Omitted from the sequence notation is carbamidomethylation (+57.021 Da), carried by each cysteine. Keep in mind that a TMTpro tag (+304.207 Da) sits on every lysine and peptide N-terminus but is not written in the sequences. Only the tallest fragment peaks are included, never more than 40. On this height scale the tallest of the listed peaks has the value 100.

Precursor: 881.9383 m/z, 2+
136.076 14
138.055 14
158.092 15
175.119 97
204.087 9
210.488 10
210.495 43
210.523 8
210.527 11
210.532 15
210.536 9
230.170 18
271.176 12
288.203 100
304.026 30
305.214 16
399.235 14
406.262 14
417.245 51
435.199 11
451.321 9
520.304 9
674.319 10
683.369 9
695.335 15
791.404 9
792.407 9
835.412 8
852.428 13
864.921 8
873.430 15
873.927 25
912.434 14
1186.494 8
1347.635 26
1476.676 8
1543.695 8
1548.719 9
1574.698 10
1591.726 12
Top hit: TNYNDRYDEIR
Estimated confidence: 99%
Modifications: only the fixed ones; Chemical formula: C69[13C]7H116N20[15N]2O26; Calculated mass: 1761.8607 Da; Mass error: +0.8 ppm; Matched intensity: 58%; Bond coverage: 8 of 10; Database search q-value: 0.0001; Observed mass: 1761.862 Da; Stretches of unproven order: N4-D5, Y7-D8
Labelled peaks: y1 at 175.119; y2 at 288.203; y3 at 417.245; y5 at 695.335; b1 at 406.262; b2 at 520.304; b3 at 683.369; b5 at 912.434; y1-NH3 at 158.092; y2-NH3 at 271.176; y3-H2O at 399.235; prec-NH3++ at 873.430; int(DRY) at 435.199; Y immonium at 136.076; intact tag at 305.214; prec-NH3++ iso1 at 873.927

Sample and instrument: Sample from Rattus norvegicus. Conditions of this sample: strain: Wistar (RjHan:WI), male; material: liver; fraction: 2. Digest: trypsin. Fragment spectra were generated by HCD and measured on Q Exactive HF.